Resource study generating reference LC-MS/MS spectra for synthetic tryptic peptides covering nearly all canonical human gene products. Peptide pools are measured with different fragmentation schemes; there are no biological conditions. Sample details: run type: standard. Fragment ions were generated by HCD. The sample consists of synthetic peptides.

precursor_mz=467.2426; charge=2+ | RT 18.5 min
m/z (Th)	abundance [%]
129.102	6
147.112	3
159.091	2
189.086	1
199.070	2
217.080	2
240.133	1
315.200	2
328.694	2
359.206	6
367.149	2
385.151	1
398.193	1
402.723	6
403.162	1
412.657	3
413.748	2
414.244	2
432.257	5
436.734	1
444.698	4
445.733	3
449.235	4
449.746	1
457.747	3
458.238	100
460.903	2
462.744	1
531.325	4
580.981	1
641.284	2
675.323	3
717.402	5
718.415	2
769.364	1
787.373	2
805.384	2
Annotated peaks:
- precursor-H2O(2+), 458.238
- y1-H2O, 129.102
- y5(2+), 359.206
- y6(2+), 402.723
- y3, 432.257
- y5, 717.402
- y4, 531.325
- y1, 147.112
- b2, 217.080
- y3-H2O, 414.244
- imm. W, 159.091
- b2-H2O, 199.070
- b6, 787.373
- b6-H2O, 769.364
- a2, 189.086
- b3-H2O, 385.151
- b3, 403.162
What it could be: {"ESWVREK": "very high"}
Mods: none | Calculated mass: 932.4716 Da | Bonds covered: 5 of 6 | Observed mass: 932.471 Da | Order not shown by the fragments: R5-E6